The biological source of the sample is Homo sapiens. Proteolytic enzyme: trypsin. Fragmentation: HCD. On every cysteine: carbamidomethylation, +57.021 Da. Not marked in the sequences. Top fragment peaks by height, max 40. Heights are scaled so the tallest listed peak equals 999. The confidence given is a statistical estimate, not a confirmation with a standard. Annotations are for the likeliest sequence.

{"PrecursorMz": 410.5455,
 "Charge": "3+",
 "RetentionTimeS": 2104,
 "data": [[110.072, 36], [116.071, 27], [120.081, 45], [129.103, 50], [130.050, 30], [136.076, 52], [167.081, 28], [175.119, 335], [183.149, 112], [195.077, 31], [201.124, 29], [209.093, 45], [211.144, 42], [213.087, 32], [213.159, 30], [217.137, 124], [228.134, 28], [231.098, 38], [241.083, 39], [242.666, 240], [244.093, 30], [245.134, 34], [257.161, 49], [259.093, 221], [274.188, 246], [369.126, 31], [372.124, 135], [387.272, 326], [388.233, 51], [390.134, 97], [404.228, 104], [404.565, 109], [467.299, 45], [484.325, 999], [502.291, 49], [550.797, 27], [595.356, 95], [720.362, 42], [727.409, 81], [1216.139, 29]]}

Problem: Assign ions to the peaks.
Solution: 175.119 = y1; 274.188 = y2; 387.272 = y3; 484.325 = y4; 242.666 = y4^2; 727.409 = y6; 550.797 = y9^2; 259.093 = b2; 390.134 = b3; 257.161 = y2-NH3; 467.299 = y4-NH3; 595.356 = y5-H2O; 241.083 = b2-H2O; 372.124 = b3-H2O; 231.098 = a2; 183.149 = int(PL-CO); 211.144 = int(PL); 213.159 = int(LV); 217.137 = int(ML-CO); 228.134 = int(LN); 244.093 = int(NE); 245.134 = int(ML)

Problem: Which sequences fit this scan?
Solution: EQ[Deamidated]MLNEPLVR
Confidence: firm, 99%

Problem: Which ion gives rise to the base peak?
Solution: Assignment for m/z 484.325: y4, i.e. the last 4 residues (PLVR), charge 1+.

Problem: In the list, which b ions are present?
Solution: b2 and b3.

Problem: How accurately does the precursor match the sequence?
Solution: The m/z calculates to 410.5447, so the error is +2.0 ppm.

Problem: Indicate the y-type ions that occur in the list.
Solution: y1, y2, y3, y4, y6 and y9.